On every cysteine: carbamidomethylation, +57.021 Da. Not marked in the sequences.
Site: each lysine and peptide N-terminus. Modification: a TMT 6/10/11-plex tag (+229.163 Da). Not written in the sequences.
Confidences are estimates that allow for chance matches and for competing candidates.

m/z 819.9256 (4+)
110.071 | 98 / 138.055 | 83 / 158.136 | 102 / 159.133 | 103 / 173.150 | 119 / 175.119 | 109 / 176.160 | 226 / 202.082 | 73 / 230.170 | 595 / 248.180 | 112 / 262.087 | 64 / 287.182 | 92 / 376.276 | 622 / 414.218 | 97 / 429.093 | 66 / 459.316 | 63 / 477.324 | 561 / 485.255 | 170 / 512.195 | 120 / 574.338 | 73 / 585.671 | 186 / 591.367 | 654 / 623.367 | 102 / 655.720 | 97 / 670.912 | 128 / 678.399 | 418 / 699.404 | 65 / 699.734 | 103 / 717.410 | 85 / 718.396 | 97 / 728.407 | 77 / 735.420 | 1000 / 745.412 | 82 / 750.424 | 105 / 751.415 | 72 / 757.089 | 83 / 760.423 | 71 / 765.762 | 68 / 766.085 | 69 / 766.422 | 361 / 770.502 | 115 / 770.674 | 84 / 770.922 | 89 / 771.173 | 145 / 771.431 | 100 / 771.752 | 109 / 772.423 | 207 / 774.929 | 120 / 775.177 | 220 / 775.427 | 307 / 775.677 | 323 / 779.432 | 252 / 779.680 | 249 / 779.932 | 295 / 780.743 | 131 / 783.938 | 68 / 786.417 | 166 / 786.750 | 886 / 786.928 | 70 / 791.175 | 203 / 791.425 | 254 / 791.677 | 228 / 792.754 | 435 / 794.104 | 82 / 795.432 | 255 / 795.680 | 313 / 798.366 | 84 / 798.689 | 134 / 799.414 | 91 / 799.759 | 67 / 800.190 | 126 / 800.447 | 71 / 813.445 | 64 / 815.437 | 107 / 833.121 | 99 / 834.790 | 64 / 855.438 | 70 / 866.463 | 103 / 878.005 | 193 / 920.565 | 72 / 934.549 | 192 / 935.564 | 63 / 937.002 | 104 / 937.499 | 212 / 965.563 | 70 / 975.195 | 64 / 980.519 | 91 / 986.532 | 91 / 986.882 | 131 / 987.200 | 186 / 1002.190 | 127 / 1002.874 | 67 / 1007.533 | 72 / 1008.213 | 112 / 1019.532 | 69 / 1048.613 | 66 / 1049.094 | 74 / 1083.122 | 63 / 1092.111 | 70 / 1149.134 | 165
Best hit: S(ph)DKKPDREEIPM(ox)SNMGSNTK (confidence 0.70) or S(ph)DKKPDREEIPMSNM(ox)GSNTK (confidence 0.30)
Protein: Catenin delta 1 (Ctnnd1, A0ABK0LIE1) | Location: 879-898 | Taxon: Rattus norvegicus
Labelled peaks, taking the likeliest candidate: whole tag = 230.170, y3-18(2+) = 287.182, y1 = 376.276, b2-98 = 414.218, y2-18 = 459.316, y2 = 477.324, b2 = 512.195, y3-17 = 574.338, y3 = 591.367, b6-98(2+) = 670.912, y4 = 678.399, y5-18 = 717.410, y5-17 = 718.396, y5 = 735.420, precursor-98(4+) = 795.432, precursor-98(4+) 13C = 795.680, y6 = 866.463, b9-98(2+) = 878.005, b10-98(2+) = 934.549

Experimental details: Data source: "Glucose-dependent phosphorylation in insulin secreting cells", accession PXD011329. Organism of origin: Rattus norvegicus. enzyme=trypsin. Which instrument? LTQ Orbitrap Elite.